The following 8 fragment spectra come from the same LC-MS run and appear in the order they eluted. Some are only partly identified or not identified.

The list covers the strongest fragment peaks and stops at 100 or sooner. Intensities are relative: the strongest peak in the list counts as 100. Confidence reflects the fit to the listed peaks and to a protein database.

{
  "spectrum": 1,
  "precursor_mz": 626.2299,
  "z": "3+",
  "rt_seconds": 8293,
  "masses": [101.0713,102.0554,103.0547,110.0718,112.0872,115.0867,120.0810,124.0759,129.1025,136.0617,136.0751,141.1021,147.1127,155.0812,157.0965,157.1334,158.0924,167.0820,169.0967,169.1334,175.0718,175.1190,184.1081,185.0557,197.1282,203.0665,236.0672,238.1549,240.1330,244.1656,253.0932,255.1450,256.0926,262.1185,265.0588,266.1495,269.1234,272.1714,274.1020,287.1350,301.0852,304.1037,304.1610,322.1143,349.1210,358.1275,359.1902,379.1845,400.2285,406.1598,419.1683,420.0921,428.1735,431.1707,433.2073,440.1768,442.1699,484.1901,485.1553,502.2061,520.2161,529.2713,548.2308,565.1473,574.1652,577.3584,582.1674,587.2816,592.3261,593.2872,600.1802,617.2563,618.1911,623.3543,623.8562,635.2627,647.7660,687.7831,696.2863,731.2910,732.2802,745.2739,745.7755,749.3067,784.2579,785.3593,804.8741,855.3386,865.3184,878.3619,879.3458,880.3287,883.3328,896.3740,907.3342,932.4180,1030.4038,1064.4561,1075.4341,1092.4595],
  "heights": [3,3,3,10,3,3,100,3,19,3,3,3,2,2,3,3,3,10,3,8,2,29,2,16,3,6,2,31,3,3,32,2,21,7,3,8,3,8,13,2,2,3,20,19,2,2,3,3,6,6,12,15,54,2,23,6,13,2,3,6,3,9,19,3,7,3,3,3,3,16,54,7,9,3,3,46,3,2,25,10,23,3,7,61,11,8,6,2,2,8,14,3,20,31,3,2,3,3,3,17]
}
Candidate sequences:
1. DHS(ph)PTPS(ph)VFNSDEER (probable, 90%)
2. DHS(ph)PT(ph)PSVFNSDEER (outside chance, 5%)
Positional isomers that this scan does not fully resolve.
Taxon: Homo sapiens
Annotation under the best match: imm(E) 102.0554, imm(H) 110.0718, imm(R-NH3) 112.0872, imm(F) 120.0810, y1-NH3 158.0924, SD-CO internal 175.0718, y1 175.1190, SD-H2O internal 185.0557, SD internal 203.0665, b2 253.0932, FN internal 262.1185, S(ph)P internal 265.0588, y2-NH3 287.1350, y2 304.1610, b3-H3PO4 322.1143, b6-H2O++ 349.1210, b6++ 358.1275, b4-H3PO4 419.1683, b3 420.0921, y3 433.2073, y7-NH3++ 440.1768, b8-H3PO4++ 442.1699, b5-H3PO4 520.2161, y4 548.2308, b5-H2O 600.1802, b5 618.1911, y5 635.2627, y6-H2O 731.2910, y6-NH3 732.2802, y6 749.3067, y7-H2O 878.3619, y7-NH3 879.3458, b8-H3PO4 883.3328, y7 896.3740, b9-H3PO4 1030.4038, y9-H3PO4 1064.4561

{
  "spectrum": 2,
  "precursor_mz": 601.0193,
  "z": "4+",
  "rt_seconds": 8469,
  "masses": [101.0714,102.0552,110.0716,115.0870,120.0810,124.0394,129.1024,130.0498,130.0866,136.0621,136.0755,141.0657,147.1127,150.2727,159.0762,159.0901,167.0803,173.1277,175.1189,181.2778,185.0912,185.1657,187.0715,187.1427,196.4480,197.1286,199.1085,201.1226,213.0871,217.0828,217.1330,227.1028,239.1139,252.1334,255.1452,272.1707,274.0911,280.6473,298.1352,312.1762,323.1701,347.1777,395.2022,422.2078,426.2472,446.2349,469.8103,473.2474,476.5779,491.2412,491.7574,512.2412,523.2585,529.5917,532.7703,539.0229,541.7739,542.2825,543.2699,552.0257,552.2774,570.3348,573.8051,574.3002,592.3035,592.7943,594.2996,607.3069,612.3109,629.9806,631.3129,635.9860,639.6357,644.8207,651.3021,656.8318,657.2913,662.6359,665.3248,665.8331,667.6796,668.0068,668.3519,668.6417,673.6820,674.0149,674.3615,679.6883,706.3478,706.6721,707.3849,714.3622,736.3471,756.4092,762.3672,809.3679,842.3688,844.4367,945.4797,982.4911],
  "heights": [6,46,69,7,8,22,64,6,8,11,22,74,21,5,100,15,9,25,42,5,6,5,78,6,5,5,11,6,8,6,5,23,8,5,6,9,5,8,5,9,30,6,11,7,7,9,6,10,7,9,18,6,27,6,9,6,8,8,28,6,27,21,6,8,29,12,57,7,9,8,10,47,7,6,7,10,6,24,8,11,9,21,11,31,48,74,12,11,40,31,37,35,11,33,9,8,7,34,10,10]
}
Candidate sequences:
1. GELSRS(ph)PS(ph)PFTHTHLAQGYR (favoured, 80%)
2. GELS(ph)RSPS(ph)PFTHTHLAQGYR (outside chance, 20%)
Positional isomers that this scan does not fully resolve.
Taxon: Homo sapiens
Annotation under the best match: imm(Q) 101.0714, imm(E) 102.0552, imm(H) 110.0716, imm(F) 120.0810, imm(Y) 136.0755, a2 159.0762, y1 175.1189, b2 187.0715, y3 395.2022, y8++ 473.2474, y12+++ 476.5779, y4 523.2585, y9-H2O++ 532.7703, y9++ 541.7739, y10++ 592.3035, y5 594.2996, b6-H3PO4 612.3109, y11-H2O++ 656.8318, y11++ 665.8331, y6 707.3849, y12++ 714.3622, y7 844.4367, y8 945.4797

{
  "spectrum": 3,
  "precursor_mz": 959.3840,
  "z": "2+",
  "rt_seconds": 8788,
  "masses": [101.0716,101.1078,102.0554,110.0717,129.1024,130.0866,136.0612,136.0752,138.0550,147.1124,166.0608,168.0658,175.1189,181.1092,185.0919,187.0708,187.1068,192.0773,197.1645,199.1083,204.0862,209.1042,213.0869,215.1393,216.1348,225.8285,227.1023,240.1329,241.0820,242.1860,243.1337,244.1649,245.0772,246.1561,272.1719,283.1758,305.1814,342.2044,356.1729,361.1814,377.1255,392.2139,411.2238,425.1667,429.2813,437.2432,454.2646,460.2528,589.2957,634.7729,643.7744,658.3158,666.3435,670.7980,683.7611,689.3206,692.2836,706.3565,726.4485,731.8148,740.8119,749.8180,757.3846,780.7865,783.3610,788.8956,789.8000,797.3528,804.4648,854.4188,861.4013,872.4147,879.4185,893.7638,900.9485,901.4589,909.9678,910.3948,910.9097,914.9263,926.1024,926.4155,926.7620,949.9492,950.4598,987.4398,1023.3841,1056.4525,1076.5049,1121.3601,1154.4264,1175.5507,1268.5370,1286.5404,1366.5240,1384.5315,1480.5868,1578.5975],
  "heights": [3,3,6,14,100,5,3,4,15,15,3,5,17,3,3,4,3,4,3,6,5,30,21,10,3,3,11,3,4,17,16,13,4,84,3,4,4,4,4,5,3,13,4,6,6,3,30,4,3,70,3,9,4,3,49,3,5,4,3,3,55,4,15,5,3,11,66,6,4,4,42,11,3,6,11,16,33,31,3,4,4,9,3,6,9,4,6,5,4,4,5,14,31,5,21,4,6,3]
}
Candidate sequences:
1. KIPDPDS(ph)DDVS(ph)EVDAR (secure, 99%)
Taxon: Homo sapiens
Annotation: a1 101.1078, imm(E) 102.0554, y1 175.1189, b2 242.1860, y2 246.1561, y3 361.1814, PDPD internal 425.1667, b4-NH3 437.2432, b4 454.2646, y4 460.2528, y5 589.2957, y6-H3PO4 658.3158, b6 666.3435, y12-H3PO4++ 683.7611, y7-H3PO4 757.3846, y14-H3PO4++ 789.8000, y8-H3PO4 872.4147, p-H3PO4++ 910.3948, y9-H3PO4 987.4398, y10-H3PO4 1154.4264, y12-H3PO4 1366.5240, y14-H3PO4 1578.5975

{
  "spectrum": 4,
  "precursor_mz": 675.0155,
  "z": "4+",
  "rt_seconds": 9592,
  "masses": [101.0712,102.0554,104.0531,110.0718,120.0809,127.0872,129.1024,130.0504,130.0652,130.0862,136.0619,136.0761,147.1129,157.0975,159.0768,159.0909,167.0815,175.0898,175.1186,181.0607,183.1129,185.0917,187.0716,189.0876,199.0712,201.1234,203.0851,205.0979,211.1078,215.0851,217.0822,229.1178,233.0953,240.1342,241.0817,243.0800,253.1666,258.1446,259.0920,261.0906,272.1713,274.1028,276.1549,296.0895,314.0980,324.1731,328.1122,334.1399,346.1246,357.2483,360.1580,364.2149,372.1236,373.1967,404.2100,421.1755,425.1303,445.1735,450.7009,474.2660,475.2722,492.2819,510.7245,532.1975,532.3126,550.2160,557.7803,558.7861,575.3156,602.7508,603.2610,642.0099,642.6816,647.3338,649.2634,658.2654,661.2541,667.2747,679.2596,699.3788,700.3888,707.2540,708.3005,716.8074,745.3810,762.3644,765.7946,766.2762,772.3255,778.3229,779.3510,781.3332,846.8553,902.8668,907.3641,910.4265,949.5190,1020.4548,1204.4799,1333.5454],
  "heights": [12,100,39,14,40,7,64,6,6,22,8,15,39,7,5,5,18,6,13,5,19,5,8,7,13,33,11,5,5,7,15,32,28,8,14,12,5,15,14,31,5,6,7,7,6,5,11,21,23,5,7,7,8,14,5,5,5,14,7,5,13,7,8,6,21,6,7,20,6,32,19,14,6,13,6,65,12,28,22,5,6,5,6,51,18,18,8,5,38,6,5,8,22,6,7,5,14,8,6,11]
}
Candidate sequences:
1. FGESEEVEMEVES(ph)DEEDDKQEK (secure, 99%)
Taxon: Homo sapiens
Annotation: imm(Q) 101.0712, imm(E) 102.0554, imm(M) 104.0531, imm(F) 120.0809, y1-H2O 129.1024, y1-NH3 130.0862, y1 147.1129, b2 205.0979, y2-H2O 258.1446, GES internal 274.1028, y2 276.1549, y5++ 324.1731, ESE-H2O internal 328.1122, b3 334.1399, ESE internal 346.1246, VEM internal 360.1580, y3 404.2100, b4 421.1755, y8++ 510.7245, b5-H2O 532.1975, y4 532.3126, b5 550.2160, y10-H3PO4++ 602.7508, y5 647.3338, b6-H2O 661.2541, y11-H3PO4++ 667.2747, b6 679.2596, y11-H2O++ 707.2540, y12-H3PO4++ 716.8074, y6 762.3644, y12++ 765.7946, b7 778.3229, y13-H3PO4++ 781.3332, y14-H3PO4++ 846.8553, b8 907.3641, y8 1020.4548, y10-H3PO4 1204.4799, y11-H3PO4 1333.5454

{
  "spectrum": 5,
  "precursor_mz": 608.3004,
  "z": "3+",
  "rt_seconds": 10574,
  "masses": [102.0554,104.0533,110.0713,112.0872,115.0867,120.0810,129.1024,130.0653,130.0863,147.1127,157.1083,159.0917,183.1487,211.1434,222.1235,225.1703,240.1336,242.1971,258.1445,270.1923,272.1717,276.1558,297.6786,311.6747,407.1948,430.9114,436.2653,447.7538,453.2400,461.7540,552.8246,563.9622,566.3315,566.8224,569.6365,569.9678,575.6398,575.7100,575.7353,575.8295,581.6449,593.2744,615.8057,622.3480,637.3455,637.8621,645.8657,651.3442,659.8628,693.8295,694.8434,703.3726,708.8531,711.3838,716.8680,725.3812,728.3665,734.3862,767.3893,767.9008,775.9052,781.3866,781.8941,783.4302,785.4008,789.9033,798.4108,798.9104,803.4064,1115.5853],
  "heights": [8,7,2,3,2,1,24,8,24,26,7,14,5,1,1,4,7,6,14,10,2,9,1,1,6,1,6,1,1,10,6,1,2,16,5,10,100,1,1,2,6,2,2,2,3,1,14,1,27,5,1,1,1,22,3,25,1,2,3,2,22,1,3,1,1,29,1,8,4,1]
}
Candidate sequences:
1. RIPS(ph)WSGRPIWMEK (probable, 95%)
Taxon: Homo sapiens
Annotation: imm(E) 102.0554, imm(M) 104.0533, imm(R-NH3) 112.0872, y1-H2O 129.1024, y1-NH3 130.0863, y1 147.1127, imm(W) 159.0917, IP-CO internal 183.1487, IP internal 211.1434, a2 242.1971, y2-H2O 258.1445, b2 270.1923, y2 276.1558, b5-H3PO4++ 311.6747, y3 407.1948, b4-H3PO4 436.2653, b8-H3PO4++ 461.7540, b10-H3PO4++ 566.8224, p-H3PO4+++ 575.6398, y4 593.2744, b10++ 615.8057, b5-H3PO4 622.3480, b11-H3PO4++ 659.8628, b11++ 708.8531, b12-H3PO4++ 725.3812, y12-H3PO4++ 728.3665, y6-H2O 785.4008, b13-H3PO4++ 789.9033, y6 803.4064

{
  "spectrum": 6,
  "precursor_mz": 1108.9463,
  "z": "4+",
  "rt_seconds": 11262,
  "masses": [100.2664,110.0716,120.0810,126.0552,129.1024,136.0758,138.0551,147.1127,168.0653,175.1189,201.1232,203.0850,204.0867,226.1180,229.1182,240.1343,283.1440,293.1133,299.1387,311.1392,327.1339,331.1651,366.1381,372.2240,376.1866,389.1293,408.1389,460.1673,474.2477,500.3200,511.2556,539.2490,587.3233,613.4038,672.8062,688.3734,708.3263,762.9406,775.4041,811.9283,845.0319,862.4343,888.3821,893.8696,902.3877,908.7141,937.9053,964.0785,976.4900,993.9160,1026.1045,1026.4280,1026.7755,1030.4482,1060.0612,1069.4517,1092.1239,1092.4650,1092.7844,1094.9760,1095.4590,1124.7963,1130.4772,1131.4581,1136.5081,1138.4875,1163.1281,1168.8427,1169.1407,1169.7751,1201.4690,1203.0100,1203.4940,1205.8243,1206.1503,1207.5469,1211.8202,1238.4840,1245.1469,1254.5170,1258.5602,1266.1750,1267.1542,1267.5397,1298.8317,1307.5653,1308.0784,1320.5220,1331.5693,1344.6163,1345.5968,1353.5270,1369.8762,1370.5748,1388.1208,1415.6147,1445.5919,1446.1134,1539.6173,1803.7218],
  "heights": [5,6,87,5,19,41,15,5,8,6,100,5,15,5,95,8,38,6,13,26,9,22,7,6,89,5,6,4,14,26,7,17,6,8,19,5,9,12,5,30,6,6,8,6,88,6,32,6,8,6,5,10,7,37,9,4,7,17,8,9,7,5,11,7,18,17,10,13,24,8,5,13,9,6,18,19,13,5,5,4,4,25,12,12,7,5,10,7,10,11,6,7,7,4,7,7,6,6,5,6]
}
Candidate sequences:
1. DIFYY(ph)EDDSEGEDIEKESEGQAPC(cam)MAHAC(cam)NSSTLGGQGR (favoured, 65%)
2. DIFYYEDDS(ph)EGEDIEKESEGQAPC(cam)MAHAC(cam)NSSTLGGQGR (outside chance, 35%)
Positional isomers that this scan does not fully resolve.
Taxon: Homo sapiens
Annotation under the best match: imm(H) 110.0716, imm(F) 120.0810, imm(Y) 136.0758, y1 175.1189, a2 201.1232, MA internal 203.0850, b2 229.1182, FY-CO internal 283.1440, FY internal 311.1392, b3 376.1866, PC(cam)M internal 389.1293, APC(cam)M internal 460.1673, y5 474.2477, a4 511.2556, b4 539.2490, y6 587.3233, y13++ 672.8062, y7 688.3734, y14++ 708.3263, y8 775.4041, y24+++ 845.0319, y9 862.4343, y17-NH3++ 893.8696, y17++ 902.3877, y18++ 937.9053, y27+++ 964.0785, y10 976.4900, y29+++ 1026.1045, y20++ 1030.4482, y21++ 1094.9760, y11 1136.5081, y22++ 1138.4875, y23++ 1203.0100, y12 1207.5469, y24-NH3++ 1258.5602, y35+++ 1298.8317, b34+++ 1320.5220, y25++ 1331.5693, y13 1344.6163, y26++ 1388.1208

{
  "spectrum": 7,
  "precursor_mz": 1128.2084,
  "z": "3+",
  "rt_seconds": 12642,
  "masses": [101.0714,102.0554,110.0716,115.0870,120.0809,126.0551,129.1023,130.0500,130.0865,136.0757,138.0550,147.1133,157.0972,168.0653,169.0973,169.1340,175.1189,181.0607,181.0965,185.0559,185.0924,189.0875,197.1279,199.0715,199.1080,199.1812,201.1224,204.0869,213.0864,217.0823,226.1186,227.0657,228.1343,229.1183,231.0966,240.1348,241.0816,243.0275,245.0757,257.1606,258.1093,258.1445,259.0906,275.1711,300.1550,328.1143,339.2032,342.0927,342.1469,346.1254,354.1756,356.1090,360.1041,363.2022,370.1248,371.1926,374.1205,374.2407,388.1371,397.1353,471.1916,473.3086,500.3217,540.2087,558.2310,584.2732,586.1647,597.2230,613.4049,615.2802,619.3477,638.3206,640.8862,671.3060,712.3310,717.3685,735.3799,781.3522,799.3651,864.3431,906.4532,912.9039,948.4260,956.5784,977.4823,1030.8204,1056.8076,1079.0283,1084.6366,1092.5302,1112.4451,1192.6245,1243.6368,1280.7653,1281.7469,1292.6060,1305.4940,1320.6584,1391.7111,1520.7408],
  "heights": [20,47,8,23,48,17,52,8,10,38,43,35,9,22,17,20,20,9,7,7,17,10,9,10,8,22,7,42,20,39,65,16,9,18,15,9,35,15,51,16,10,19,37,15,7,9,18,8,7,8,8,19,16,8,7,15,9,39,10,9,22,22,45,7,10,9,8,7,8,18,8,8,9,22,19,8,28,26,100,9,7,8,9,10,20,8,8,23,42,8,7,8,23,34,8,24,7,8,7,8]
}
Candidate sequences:
1. SPPM(ox)ELQPPVS(ph)PQQSEC(cam)NPVGALQELVVQK (favoured, 70%)
2. SPPM(ox)ELQPPVSPQQS(ph)EC(cam)NPVGALQELVVQK (outside chance, 20%)
Positional isomers that this scan does not fully resolve.
Taxon: Homo sapiens
Annotation under the best match: imm(Q) 101.0714, imm(E) 102.0554, y1-H2O 129.1023, y1-NH3 130.0865, y1 147.1133, a2 157.0972, b2 185.0924, VGA internal 228.1343, y2-H2O 257.1606, y2-NH3 258.1445, y2 275.1711, LQP internal 339.2032, PPM(ox) internal 342.1469, PQQ internal 354.1756, ELQ internal 371.1926, y3 374.2407, PPM(ox)E internal 471.1916, y4 473.3086, b5-H2O 540.2087, b5 558.2310, PPM(ox)EL internal 584.2732, PM(ox)ELQ internal 615.2802, y12++ 640.8862, b6 671.3060, PPM(ox)ELQ internal 712.3310, b7-H2O 781.3522, b7 799.3651, y8 956.5784, y10 1084.6366, b10 1092.5302, y23-H3PO4++ 1243.6368, y12 1280.7653

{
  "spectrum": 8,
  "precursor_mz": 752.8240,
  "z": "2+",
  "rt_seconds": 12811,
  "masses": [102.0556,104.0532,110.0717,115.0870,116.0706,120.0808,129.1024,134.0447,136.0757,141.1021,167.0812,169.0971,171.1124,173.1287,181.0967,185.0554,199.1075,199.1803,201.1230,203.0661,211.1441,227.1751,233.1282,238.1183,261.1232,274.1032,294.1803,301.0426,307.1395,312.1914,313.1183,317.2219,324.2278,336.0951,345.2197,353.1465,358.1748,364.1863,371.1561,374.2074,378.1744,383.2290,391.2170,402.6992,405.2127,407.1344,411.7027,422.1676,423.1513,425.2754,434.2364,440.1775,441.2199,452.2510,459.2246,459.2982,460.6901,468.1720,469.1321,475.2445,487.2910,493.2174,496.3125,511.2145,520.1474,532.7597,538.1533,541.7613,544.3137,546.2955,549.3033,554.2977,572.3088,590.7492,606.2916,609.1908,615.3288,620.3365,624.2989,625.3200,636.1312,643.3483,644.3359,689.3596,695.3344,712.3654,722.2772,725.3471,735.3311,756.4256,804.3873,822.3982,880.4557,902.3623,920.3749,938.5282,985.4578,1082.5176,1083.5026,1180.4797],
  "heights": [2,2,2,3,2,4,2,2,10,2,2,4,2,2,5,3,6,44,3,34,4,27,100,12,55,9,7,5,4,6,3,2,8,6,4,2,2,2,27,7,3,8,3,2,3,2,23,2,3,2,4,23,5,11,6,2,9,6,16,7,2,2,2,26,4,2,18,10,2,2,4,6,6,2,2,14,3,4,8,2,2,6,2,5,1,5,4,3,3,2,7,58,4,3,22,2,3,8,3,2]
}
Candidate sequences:
1. LLPYPTLAS(ph)PAS(ph)D (secure, 99%)
Taxon: Homo sapiens
Annotation: y1 134.0447, imm(Y) 136.0757, a2 199.1803, y2-H3PO4 203.0661, b2 227.1751, y3-H3PO4 274.1032, PTL-H2O internal 294.1803, y2 301.0426, PTL internal 312.1914, b3 324.2278, AS(ph)P internal 336.0951, PYP internal 358.1748, y4-H3PO4 371.1561, LPY internal 374.2074, PTLA internal 383.2290, AS(ph)PA internal 407.1344, PYPT internal 459.2246, a4 459.2982, y4 469.1321, b4 487.2910, y5-H3PO4 538.1533, PYPTL internal 572.3088, y6-H3PO4 609.1908, y5 636.1312, PYPTLA internal 643.3483, y7-H3PO4 722.2772, y9-H3PO4 920.3749, b9-H3PO4 938.5282

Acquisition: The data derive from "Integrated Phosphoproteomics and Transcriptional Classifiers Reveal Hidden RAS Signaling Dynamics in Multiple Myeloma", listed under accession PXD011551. The sample is from Homo sapiens. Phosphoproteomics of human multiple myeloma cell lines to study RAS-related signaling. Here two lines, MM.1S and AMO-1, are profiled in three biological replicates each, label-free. Sample conditions: health: multiple myeloma; strain: AMO-1; extract: phosphopeptide enrichment (Fe3+-IMAC). The digesting enzyme was trypsin. The peptide ions were fragmented by HCD; the mass spectrometer was Q Exactive Plus.